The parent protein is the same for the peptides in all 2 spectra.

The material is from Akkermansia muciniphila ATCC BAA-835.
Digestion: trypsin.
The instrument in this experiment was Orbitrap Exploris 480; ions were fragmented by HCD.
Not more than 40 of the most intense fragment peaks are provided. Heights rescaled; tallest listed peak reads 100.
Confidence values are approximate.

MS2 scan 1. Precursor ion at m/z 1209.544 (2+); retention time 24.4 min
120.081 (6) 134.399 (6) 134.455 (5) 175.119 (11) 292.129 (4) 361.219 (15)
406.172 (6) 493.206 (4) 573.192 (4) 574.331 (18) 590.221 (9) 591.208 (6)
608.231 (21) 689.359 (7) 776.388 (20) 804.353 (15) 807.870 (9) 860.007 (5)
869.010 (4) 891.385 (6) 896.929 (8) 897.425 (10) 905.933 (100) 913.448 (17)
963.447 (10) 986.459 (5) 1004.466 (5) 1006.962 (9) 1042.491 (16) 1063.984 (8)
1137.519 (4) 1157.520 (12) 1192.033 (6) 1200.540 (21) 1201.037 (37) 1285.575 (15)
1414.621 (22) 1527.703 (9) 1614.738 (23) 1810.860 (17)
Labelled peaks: 175.119: y_1 +R | 361.219: y_3 +SV | 574.331: y_5 +NV | 689.359: y_6 +D | 776.388: y_7 +S | 913.448: y_8 +H | 1042.491: y_9 +E | 1157.520: y_10 +D | 1285.575: y_11 +Q | 1414.621: y_12 +E | 1527.703: y_13 +L | 1614.738: y_14 +S | 807.870: y_14(2+) | 1810.860: y_16 +PV | 905.933: y_16(2+) | 963.447: y_17(2+) +D | 1006.962: y_18(2+) +S | 1063.984: y_19(2+) +N | 1137.519: y_20(2+) +F | 292.129: b_3 +SGF | 406.172: b_4 +N | 493.206: b_5 +S | 608.231: b_6 +D | 804.353: b_8 +PV | 891.385: b_9 +S | 1004.466: b_10 +L | 896.929: y_16-18(2+) | 897.425: y_16-17(2+) | 590.221: b_6-18 | 591.208: b_6-17 | 986.459: b_10-18 | 1200.540: prec-18(2+) | 1201.037: prec-17(2+) | 120.081: immonium F
What it could be:
1) SGFNSDPVSLEQDEHSDNVSVR, 0.99

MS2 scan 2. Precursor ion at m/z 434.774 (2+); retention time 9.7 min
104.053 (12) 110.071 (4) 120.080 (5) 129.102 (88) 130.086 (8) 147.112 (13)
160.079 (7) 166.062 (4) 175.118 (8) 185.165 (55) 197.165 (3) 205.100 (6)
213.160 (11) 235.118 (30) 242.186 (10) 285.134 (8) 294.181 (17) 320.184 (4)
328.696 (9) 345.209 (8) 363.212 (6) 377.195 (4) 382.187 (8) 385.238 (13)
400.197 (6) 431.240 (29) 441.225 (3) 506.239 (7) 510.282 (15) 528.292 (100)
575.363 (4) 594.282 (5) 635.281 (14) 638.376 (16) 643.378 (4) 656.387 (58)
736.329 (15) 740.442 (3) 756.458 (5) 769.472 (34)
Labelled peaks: 147.112: y_1 +K | 294.181: y_2 +F | 431.240: y_3 +H | 528.292: y_4 +P | 656.387: y_5 +K | 328.696: y_5(2+) | 769.472: y_6 +L | 385.238: y_6(2+) | 213.160: b_2 +VL | 575.363: b_5 +KPH | 129.102: y_1-18 | 130.086: y_1-17 | 510.282: y_4-18 | 320.184: y_5-17(2+) | 185.165: a_2 | 235.118: internal PH | 242.186: internal LK | 285.134: internal HF | 363.212: internal KPH | 382.187: internal PHF | 110.071: immonium H | 120.080: immonium F
What it could be:
1) VLKPHFK, 0.99

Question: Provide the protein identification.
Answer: non-specific serine/threonine protein kinase (Amuc_1421, B2UKX1).

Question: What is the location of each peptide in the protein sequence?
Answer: SGFNSDPVSLEQDEHSDNVSVR (4-25), VLKPHFK (556-562).

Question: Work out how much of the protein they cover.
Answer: 29 of 871 residues covered (3%).